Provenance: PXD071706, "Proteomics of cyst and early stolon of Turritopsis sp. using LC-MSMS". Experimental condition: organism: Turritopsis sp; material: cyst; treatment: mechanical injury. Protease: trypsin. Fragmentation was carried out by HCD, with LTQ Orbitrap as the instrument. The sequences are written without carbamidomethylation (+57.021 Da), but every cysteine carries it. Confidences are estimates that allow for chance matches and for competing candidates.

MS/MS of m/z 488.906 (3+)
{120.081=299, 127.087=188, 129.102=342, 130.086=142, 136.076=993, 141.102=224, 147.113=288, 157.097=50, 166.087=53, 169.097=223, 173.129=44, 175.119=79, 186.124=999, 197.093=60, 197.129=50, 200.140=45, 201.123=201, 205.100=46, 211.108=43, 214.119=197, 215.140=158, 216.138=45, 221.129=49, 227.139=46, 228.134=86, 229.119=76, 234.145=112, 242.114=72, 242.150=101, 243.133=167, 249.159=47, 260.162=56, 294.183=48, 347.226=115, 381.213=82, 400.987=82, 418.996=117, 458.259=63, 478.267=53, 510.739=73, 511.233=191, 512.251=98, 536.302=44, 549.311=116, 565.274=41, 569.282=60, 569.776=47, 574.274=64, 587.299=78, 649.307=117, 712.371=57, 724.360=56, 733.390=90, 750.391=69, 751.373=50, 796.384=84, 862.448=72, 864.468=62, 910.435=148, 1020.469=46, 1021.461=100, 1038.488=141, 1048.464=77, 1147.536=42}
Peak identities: imm(F) = 120.08; y1-H2O = 129.10; y1-NH3 = 130.09; y1 = 147.11; a2 = 186.12; b2-NH3 = 197.09; b2 = 214.12; y2 = 294.18; y3 = 381.21; y8-H2O++ = 510.74; y8-NH3++ = 511.23; y4 = 512.25; y9++ = 569.28; y5 = 649.31; y6 = 796.38; y7 = 910.44; y8-H2O = 1020.47; y8-NH3 = 1021.46; y8 = 1038.49
Matches:
1) NVNVQNFHMSFK (99%)
Modifications: none | Bond coverage: 10 of 11 | Neutral mass: 1463.696 Da